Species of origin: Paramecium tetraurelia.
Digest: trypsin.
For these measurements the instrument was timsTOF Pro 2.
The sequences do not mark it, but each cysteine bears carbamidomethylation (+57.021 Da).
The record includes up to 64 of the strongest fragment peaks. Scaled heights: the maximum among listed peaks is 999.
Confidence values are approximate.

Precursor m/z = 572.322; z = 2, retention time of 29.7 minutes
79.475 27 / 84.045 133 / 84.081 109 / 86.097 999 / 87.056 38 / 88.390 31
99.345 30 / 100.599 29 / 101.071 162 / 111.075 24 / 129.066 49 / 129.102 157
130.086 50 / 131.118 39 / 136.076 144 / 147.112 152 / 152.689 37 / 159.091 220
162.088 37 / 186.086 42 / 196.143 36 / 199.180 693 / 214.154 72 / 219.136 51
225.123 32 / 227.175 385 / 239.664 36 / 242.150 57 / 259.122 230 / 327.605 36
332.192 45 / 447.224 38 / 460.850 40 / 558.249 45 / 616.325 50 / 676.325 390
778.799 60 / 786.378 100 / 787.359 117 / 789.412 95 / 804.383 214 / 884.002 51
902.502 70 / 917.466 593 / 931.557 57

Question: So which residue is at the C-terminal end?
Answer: K (lysine).

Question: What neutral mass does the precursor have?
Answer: A neutral mass of 1142.629 Da follows from (m/z − 1.00728) × 2.

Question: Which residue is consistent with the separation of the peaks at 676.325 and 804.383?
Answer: The two peaks differ by 128.058; this matches glutamine (Q), residue mass 128.059.

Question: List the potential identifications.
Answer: LLLQTQDANK
Match probability: 99%

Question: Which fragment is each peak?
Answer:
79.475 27 ? / 84.045 133 immonium Q-NH3 / 84.081 109 immonium K-NH3 / 86.097 999 immonium L/I / 87.056 38 immonium N / 88.390 31 ?
99.345 30 ? / 100.599 29 ? / 101.071 162 immonium Q / 111.075 24 ? / 129.066 49 ? / 129.102 157 y1-H2O+
130.086 50 y1-NH3+ / 131.118 39 ? / 136.076 144 ? / 147.112 152 y1+ / 152.689 37 ? / 159.091 220 ?
162.088 37 ? / 186.086 42 AN internal / 196.143 36 ? / 199.180 693 a2+ / 214.154 72 LQ-CO internal / 219.136 51 ?
225.123 32 ? / 227.175 385 b2+ / 239.664 36 ? / 242.150 57 LQ internal / 259.122 230 ? / 327.605 36 ?
332.192 45 y3+ / 447.224 38 y4+ / 460.850 40 ? / 558.249 45 y5-NH3+ / 616.325 50 ? / 676.325 390 y6+
778.799 60 ? / 786.378 100 y7-H2O+ / 787.359 117 y7-NH3+ / 789.412 95 ? / 804.383 214 y7+ / 884.002 51 ?
902.502 70 ? / 917.466 593 y8+ / 931.557 57 ?

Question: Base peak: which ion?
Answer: m/z: 86.097 | Ion: immonium L/I | Description: the immonium ion of leucine or isoleucine